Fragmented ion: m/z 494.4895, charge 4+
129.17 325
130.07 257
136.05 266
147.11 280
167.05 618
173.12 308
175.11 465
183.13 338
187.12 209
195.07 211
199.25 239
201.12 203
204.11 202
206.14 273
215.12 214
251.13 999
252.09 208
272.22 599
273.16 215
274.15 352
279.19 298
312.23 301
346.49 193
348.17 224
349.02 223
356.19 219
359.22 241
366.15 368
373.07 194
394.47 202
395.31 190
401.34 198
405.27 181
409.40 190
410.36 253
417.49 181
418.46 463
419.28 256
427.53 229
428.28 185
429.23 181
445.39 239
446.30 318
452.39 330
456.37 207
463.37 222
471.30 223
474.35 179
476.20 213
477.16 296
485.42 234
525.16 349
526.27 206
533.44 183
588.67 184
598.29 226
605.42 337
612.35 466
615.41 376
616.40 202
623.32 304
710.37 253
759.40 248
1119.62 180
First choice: LS[+79.9663]PPLHMATGAGEHHLAR - 70%; alternatively LSPPLHMAT[+79.9663]GAGEHHLAR - 25%
Source protein: RNA-binding protein MEX3B (Mex3b, Q69Z36)
Location: 473-490
Species: Mus musculus
Measured neutral mass: 1973.929 Da
What each peak is under the best match: 175.11: y1+; 615.41: y5-H2O+; 525.16: y10++; 183.13: b2-H3PO4+; 410.36: y7++; 359.22: y3+; 598.29: b12-H2O++; 463.37: y13+++; 616.40: y5-H2O+ isotope; 533.44: y15+++; 1119.62: y11+; 474.35: y9++

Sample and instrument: Taxon: Mus musculus. Data were collected on Orbitrap Fusion Lumos. Low-resolution MS/MS; allow 0.5 m/z on fragment masses.